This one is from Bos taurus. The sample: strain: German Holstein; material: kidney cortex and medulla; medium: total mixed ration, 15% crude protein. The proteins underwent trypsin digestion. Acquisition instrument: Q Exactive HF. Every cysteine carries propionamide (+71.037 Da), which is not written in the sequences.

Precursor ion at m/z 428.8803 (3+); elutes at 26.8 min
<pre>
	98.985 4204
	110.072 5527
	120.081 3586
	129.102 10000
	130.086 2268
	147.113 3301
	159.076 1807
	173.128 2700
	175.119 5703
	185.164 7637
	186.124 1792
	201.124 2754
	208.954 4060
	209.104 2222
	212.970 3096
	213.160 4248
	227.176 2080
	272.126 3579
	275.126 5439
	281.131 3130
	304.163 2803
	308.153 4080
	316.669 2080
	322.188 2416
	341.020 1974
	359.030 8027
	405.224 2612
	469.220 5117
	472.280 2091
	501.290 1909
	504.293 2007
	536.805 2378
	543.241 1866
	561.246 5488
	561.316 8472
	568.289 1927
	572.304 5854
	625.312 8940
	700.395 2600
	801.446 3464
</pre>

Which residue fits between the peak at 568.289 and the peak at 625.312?
Gap 57.023: glycine (G), residue mass 57.021.

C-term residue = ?
Arginine [R].

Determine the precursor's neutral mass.
It comes to 1283.619 Da, via (m/z − 1.00728) × 3.

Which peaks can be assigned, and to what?
110.072 [immonium H]; 120.081 [immonium F]; 175.119 [y1+]; 272.126 [b5-H2O++]; 275.126 [b2+]; 281.131 [b5++]; 322.188 [y2+]; 405.224 [y3-CH4SO+]; 469.220 [y3+]; 504.293 [y4-CH4SO+]; 543.241 [b5-H2O+]; 561.246 [b5+]; 561.316 [y5-CH4SO+]; 568.289 [y4+]; 625.312 [y5+]

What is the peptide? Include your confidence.
HHATNVGVM(ox)FR
Assignment confidence: very strong

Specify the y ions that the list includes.
y1, y2, y3, y4 and y5.